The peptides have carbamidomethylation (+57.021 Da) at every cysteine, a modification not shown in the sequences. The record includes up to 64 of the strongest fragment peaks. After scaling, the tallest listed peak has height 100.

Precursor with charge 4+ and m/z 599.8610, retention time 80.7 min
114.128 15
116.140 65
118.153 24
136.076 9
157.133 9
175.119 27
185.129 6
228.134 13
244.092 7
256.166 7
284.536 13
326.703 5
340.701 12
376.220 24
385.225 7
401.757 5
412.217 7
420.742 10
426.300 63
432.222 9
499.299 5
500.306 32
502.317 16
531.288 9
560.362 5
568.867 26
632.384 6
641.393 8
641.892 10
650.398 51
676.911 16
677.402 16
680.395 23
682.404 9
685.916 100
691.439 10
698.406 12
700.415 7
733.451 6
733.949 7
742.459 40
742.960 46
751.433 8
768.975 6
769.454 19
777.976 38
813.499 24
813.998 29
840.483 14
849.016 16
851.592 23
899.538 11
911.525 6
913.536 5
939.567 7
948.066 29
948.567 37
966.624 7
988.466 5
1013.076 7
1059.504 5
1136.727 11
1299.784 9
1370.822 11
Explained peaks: {"118.153": "a1", "136.076": "immonium Y", "157.133": "internal AI-CO", "175.119": "y1", "185.129": "internal AI", "228.134": "internal IN", "244.092": "internal NE", "256.166": "internal AAI", "284.536": "y7(3+)", "412.217": "internal PTAAA", "426.300": "y7(2+)", "432.222": "y4", "502.317": "b4", "531.288": "y5", "568.867": "y10(2+)", "632.384": "y18(3+)", "641.393": "y11-H2O(2+)", "641.892": "y11-NH3(2+)", "650.398": "y11(2+)", "676.911": "y12-H2O(2+)", "677.402": "y12-NH3(2+)", "682.404": "b6-H2O", "685.916": "y12(2+)", "691.439": "y6", "700.415": "b6", "733.451": "y13-H2O(2+)", "733.949": "y13-NH3(2+)", "742.459": "y13(2+)", "742.960": "y13(2+) M+1", "768.975": "y14-H2O(2+)", "769.454": "y14-NH3(2+)", "777.976": "y14(2+)", "813.499": "y15(2+)", "813.998": "y15(2+) M+1", "849.016": "y16(2+)", "851.592": "y7", "899.538": "y17(2+)", "913.536": "b9", "948.066": "y18(2+)", "948.567": "y18(2+) M+1", "966.624": "y8", "1136.727": "y10", "1299.784": "y11", "1370.822": "y12"}
Candidate: (+32.06)-IINEPTAAAIAYGLDK(+32.06)K(+32.06)VGAER (90%)
Calculated mass: 2395.4228 Da | Explained intensity: 76% | Cleavages seen: 15 of 21 | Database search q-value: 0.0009 | Species: Mus musculus | Order not fixed by the main ion series: I1-E4, G13-L14, G19-E21

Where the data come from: Species of origin: Mus musculus. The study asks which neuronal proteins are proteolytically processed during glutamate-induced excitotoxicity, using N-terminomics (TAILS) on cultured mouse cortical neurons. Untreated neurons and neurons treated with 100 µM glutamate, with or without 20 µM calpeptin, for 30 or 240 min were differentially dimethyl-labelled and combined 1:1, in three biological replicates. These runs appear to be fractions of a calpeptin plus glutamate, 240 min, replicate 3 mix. Recorded for this sample: strain: C57BL/6; material: primary cortical neurons (embryonic, 7 days in vitro); medium: neurobasal medium with B27; extract: N-terminal peptide enrichment (TAILS); fraction: fraction 1. The protease here was trypsin. Acquired on LTQ Orbitrap with HCD.